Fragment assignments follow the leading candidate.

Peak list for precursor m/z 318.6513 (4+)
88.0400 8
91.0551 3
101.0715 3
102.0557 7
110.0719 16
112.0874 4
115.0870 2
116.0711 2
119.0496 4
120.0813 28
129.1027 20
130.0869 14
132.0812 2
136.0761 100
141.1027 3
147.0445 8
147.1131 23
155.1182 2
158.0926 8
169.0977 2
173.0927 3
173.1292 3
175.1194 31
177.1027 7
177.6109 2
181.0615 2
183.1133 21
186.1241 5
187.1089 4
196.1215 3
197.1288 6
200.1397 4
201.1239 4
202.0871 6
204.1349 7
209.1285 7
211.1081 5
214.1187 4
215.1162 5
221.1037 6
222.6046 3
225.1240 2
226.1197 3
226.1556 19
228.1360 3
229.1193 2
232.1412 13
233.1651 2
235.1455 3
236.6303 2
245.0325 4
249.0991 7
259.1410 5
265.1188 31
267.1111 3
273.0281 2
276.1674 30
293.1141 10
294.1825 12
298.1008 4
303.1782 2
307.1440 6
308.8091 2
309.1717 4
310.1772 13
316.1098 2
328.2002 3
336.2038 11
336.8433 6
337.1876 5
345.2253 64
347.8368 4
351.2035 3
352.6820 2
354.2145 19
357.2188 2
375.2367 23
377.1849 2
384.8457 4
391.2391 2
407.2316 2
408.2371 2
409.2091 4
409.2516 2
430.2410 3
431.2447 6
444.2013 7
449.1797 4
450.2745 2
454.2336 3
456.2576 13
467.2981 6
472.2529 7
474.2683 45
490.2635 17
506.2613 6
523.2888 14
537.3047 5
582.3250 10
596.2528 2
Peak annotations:
m/z 147.1131: y1 +K
m/z 307.1440: y2 +C[Carbamidomethyl]
m/z 444.2013: y3 +H
m/z 222.6046: y3 2+
m/z 352.6820: y5 2+ +FL
m/z 347.8368: y8 3+ +HAE
m/z 129.1027: y1-H2O
m/z 130.0869: y1-NH3
m/z 102.0557: imm. E
m/z 110.0719: imm. H
m/z 120.0813: imm. F
Sequences that fit:
#1 TEHAEFLHC[Carbamidomethyl]K, 90%
Modified residues: carbamidomethylation on C9 | Molecular formula: C55H82N16O17S | Error: -0.3 ppm | Bond coverage: 5 of 9 | Protein: Dynamin-2 (DNM2, P50570) | Species: Homo sapiens | Precursor neutral mass: 1270.576 Da
Probable co-eluting peptide: KPQLDVTR [z=3] - y1 175.1194, b2 226.1556, y2 276.1674, b3 354.2145, y3 375.2367, b4 467.2981, y4 490.2635, b5 582.3250

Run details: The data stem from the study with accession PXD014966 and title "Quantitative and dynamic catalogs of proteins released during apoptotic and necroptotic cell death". The sample analysed here came from Homo sapiens. Recorded for this sample: time: 3 h; method: label-free. Peptides were generated by digestion with trypsin. Fragmentation = HCD.